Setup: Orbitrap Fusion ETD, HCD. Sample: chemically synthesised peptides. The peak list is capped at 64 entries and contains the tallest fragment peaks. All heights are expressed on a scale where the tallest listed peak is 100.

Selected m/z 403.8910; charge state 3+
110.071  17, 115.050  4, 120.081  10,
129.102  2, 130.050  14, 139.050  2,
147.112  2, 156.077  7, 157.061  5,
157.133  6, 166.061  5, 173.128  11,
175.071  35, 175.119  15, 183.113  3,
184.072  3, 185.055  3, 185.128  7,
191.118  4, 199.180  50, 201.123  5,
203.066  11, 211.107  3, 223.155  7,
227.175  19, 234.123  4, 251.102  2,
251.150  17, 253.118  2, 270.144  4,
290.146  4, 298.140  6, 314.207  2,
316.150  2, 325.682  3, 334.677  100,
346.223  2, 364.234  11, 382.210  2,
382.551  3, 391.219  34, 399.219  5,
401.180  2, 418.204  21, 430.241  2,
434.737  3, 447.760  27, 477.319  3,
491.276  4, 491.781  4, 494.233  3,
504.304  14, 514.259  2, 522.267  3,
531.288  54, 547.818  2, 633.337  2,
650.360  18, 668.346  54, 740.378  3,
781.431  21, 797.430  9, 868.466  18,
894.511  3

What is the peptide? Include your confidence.
DSLLIHLQDR [0.99]

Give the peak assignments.
334.677 y5^2 | 531.288 y4 | 668.346 y5 | 199.180 internal LL-CO | 175.071 a2 | 391.219 y6^2 | 447.760 y7^2 | 418.204 y3 | 781.431 y6 | 227.175 internal LL | 110.071 immonium H | 251.150 internal IH | 175.119 y1 | 504.304 y8^2 | 203.066 b2 | 364.234 internal LIH | 173.128 internal SL-CO | 223.155 internal IH-CO | 298.140 b3-H2O | 201.123 internal SL | 290.146 y2 | 894.511 y7 | 494.233 internal HLQD | 185.055 b2-H2O | 477.319 internal LLIH | 183.113 internal SL-H2O | 547.818 y9^2 | 514.259 y4-NH3 | 314.207 internal SLL | 382.210 y6-H2O^2 | 316.150 b3 | 401.180 y3-NH3

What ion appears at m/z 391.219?
The identity of the m/z 391.219 peak is y6^2: the last 6 residues (IHLQDR), charge 2+.

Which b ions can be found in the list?
b2 and b3.

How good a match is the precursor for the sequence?
A theoretical m/z of 403.8911 puts the error at -0.1 ppm.